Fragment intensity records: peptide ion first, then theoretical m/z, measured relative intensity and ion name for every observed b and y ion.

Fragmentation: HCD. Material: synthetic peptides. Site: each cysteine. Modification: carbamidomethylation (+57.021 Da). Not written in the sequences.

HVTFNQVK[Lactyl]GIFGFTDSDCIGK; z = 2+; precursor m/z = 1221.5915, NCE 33
147.113	21.9 = y1
204.134	51.3 = y2
237.135	100.0 = b2
317.218	20.3 = y3
338.182	30.9 = b3
485.251	14.2 = b4
599.294	28.4 = b5
727.352	49.7 = b6
826.421	42.1 = b7
1026.537	29.5 = b8
1083.558	22.9 = b9
1196.642	33.3 = b10
1416.646	9.1 = y13
1547.801	15.1 = b13

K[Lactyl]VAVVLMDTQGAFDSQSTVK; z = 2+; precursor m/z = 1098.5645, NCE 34
147.113	13.0 = y1
300.192	62.3 = b2
371.229	100.0 = b3
470.297	22.6 = b4
649.352	23.8 = y6
911.447	17.3 = y8
1039.505	24.1 = y10
1268.612	18.3 = y12
1514.679	17.0 = y14

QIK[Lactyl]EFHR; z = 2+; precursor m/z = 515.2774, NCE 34
175.119	51.8 = y1
242.150	7.5 = b2
312.178	30.2 = y2
394.706	19.4 = y5²⁺
428.222	1.7 = b6²⁺
442.266	2.1 = b3
451.248	5.0 = y6²⁺
459.246	42.6 = y3
588.289	71.7 = y4
788.405	100.0 = y5
855.436	2.0 = b6
901.489	9.1 = y6

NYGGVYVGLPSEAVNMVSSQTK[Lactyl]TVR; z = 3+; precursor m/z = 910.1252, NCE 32
175.119	36.0 = y1
274.187	3.8 = y2
278.114	22.6 = b2
335.135	2.5 = b3
392.156	5.2 = b4
491.225	19.5 = b5
575.351	3.3 = y4
654.288	10.8 = b6
676.399	9.6 = y5
810.378	25.6 = b8
891.489	36.4 = y7
903.457	2.3 = y16²⁺
923.462	9.7 = b9
978.521	100.0 = y8
1077.590	10.7 = y9
1197.620	1.2 = y22²⁺
1208.630	9.5 = y10
1236.589	3.1 = b12
1307.627	6.8 = b13
1322.673	25.4 = y11
1492.779	4.4 = y13

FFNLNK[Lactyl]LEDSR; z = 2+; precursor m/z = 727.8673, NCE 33
175.119	25.2 = y1
262.151	84.0 = y2
295.144	34.1 = b2
377.178	18.9 = y3
409.187	36.2 = b3
475.261	4.5 = b7²⁺
506.221	29.2 = y4
522.271	6.7 = b4
597.295	8.7 = b9²⁺
619.305	48.7 = y5
636.314	5.2 = b5
819.421	40.5 = y6
933.464	100.0 = y7
1046.548	43.0 = y8
1160.591	94.2 = y9
1307.659	9.1 = y10

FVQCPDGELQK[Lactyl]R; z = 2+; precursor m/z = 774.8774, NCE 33
175.119	7.5 = y1
247.144	11.1 = b2
375.203	15.5 = b3
375.235	6.5 = y2
503.294	7.3 = y3
507.764	11.5 = y8²⁺
616.378	12.5 = y4
745.420	2.0 = y5
802.442	29.4 = y6
917.469	8.3 = y7
1014.521	100.0 = y8

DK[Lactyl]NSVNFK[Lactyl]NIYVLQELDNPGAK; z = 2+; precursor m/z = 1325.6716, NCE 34
147.113	17.0 = y1
316.150	68.6 = b2
372.224	100.0 = y4
430.193	39.3 = b3
486.267	40.1 = y5
517.225	35.3 = b4
601.294	31.5 = y6
714.378	29.6 = y7
843.421	24.9 = y8
877.405	21.4 = b7
1084.563	30.8 = y10
1346.695	44.8 = y12

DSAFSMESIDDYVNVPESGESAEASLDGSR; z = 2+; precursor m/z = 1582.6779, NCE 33
274.103	10.1 = b3
319.172	54.2 = y3
434.199	10.9 = y4
834.395	10.4 = y8
992.464	15.5 = y10
1265.560	12.2 = y13
1491.656	100.0 = y15